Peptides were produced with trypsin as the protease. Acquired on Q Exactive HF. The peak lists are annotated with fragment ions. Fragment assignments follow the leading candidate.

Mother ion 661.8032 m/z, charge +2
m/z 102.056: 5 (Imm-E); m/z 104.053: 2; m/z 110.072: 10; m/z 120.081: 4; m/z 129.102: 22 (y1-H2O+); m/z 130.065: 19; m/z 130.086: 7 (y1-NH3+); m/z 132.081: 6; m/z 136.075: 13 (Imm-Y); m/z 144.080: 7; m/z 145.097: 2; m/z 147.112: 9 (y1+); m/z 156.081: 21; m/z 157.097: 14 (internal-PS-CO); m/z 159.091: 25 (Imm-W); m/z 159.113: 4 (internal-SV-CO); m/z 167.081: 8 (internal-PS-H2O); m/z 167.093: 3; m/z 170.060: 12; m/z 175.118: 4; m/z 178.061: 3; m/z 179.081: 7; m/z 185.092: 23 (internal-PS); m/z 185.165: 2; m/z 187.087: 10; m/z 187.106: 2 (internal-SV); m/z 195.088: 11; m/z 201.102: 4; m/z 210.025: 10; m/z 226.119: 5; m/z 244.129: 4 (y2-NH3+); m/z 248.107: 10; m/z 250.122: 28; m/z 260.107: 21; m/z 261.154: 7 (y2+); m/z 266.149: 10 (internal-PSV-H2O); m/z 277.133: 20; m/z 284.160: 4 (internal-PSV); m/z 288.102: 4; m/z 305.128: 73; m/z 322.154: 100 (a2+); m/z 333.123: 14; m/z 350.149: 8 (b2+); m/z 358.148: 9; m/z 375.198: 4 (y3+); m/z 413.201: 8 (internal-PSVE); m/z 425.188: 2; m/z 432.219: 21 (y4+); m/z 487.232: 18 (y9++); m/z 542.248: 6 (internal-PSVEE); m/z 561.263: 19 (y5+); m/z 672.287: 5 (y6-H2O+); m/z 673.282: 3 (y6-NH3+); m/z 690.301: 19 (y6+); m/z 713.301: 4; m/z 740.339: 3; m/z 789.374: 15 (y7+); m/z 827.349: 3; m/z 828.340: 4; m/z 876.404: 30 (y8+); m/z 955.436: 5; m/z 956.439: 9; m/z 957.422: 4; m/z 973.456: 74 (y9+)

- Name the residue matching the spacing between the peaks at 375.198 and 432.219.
  The separation is 57.021, consistent with glycine (G) at residue mass 57.021.

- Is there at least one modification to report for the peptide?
  No modification to report.

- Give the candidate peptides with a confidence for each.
  WYPSVEEGNNK 99%

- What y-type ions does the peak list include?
  y1, y2, y3, y4, y5, y6, y7, y8 and y9.

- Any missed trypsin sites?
  Count: 0.